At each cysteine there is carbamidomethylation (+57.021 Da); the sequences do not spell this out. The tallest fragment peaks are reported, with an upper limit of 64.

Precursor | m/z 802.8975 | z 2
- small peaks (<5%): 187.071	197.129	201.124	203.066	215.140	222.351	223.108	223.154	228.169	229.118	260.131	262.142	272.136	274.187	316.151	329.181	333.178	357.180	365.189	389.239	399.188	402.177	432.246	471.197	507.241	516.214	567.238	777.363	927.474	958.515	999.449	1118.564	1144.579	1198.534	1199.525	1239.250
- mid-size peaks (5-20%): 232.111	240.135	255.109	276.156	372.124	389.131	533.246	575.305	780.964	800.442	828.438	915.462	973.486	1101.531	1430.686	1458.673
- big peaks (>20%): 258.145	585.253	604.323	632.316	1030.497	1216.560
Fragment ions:
  276.156 y2 +EK
  389.239 y3 +I
  575.305 y5 +AD
  777.363 y7 +SD
  973.486 y9 +PV
  272.136 b2 +DR
  533.246 b4 +FN
  632.316 b5 +V
  828.438 b7 +PV
  915.462 b8 +S
  1030.497 b9 +D
  1101.531 b10 +A
  1216.560 b11 +D
  258.145 y2-H2O
  255.109 b2-NH3
  402.177 b3-NH3
  507.241 b9-NH3++
  1199.525 b11-NH3
  604.323 a5
  800.442 a7
  187.071 internal DA
  197.129 internal VP
  201.124 internal DI-CO
  203.066 internal SD
  229.118 internal DI
  389.131 internal SDAD
  399.188 internal PVSD
  585.253 internal PVSDAD
Possible sequences:
  DRFNVPVSDADIEK	0.99
Chemical formula: C69H109N19O25
Calculated mass: 1603.7842 Da
Bond coverage: 9 of 13
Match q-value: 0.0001
Neutral mass: 1603.780 Da
Residues whose order the peaks leave open: D1-R2, F3-N4, P6-V7, E13-K14

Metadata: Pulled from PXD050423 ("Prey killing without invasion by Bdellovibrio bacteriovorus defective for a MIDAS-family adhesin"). Recorded for this sample: organism: Escherichia coli prey with Bdellovibrio bacteriovorus predator; strain: B. bacteriovorus HD100 Δbd0875 on E. coli S17-1; material: empty bdelloplasts enriched by Percoll gradient; genotype: predator deletion of bd0875 (MIDAS adhesin). Digested with trypsin. Fragment spectra were generated by HCD and measured on Q Exactive.